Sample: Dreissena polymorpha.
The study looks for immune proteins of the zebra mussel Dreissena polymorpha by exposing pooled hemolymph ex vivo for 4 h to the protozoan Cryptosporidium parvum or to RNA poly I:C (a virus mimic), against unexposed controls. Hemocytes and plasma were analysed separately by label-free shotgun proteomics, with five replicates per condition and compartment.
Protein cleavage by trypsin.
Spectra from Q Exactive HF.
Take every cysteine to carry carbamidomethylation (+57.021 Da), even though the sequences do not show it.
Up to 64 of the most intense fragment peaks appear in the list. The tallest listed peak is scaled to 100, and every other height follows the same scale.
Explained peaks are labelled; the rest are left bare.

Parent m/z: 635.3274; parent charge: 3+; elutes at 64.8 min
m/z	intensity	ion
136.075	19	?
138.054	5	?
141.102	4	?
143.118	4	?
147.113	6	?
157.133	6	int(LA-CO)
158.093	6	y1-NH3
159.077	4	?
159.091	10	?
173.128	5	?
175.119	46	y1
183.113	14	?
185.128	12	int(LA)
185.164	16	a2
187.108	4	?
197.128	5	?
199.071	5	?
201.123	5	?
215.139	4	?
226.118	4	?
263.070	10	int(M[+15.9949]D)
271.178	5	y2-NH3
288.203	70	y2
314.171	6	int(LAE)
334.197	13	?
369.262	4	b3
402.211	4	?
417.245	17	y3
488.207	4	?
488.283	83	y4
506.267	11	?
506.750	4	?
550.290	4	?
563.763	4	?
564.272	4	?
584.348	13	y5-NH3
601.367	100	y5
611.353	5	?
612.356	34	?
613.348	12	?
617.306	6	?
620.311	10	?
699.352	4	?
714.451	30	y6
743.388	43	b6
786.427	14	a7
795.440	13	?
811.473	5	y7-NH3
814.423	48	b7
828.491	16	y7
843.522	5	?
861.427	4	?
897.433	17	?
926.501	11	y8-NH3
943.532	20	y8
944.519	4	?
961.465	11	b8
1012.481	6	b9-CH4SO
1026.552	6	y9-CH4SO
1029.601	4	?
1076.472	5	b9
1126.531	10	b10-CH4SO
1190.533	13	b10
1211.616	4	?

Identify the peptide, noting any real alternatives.
VLRNEMAM[+15.9949]DNLLAEIR (confidence 99%)

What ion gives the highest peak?
m/z 601.367 is labelled y5, which refers to the last 5 residues (LAEIR), charge 1+.